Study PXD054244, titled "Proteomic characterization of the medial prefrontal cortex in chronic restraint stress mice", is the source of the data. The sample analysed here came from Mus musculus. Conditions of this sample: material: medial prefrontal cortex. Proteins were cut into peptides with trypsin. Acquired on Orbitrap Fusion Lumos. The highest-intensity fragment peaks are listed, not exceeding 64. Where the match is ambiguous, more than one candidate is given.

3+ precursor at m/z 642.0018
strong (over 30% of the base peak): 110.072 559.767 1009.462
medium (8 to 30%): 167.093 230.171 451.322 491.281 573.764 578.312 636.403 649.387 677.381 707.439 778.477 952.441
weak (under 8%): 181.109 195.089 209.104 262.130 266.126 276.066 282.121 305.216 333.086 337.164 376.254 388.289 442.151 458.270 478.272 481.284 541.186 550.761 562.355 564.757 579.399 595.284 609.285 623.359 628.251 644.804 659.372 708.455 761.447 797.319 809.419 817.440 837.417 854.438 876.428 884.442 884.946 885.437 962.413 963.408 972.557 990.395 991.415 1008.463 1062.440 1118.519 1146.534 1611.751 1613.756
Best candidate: [TMTpro]-ADSVC[Carbamidomethyl]DGHAAGQK[TMTpro] 99%
Formula: C67[13C]14H132N20[15N]4O27S
Precursor error: +3.6 ppm
Matched intensity: 77%
Cleavages seen: 11 of 12
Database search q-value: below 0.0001
Species: Mus musculus
Residues the ladder does not order: G11-Q12
Fragment annotation:
y1: 451.322
y3: 636.403
y4: 707.439
y5: 778.477
y6++: 458.270
y7: 972.557
b1: 376.254
b2: 491.281
b3: 578.312
b4: 677.381
b5: 837.417
b6: 952.441
b7: 1009.462
b8++: 573.764
b9++: 609.285
b10++: 644.804
y2-NH3: 562.355
y5-NH3: 761.447
y7-NH3++: 478.272
b4-H2O: 659.372
b8-H2O++: 564.757
a4: 649.387
a5: 809.419
int GH-CO: 167.093
int HA-CO: 181.109
int GH: 195.089
int HA: 209.104
int GHA: 266.126
int C[Carbamidomethyl]D: 276.066
int C[Carbamidomethyl]DG: 333.086
int GHAA: 337.164
immonium H: 110.072
intact tag: 305.216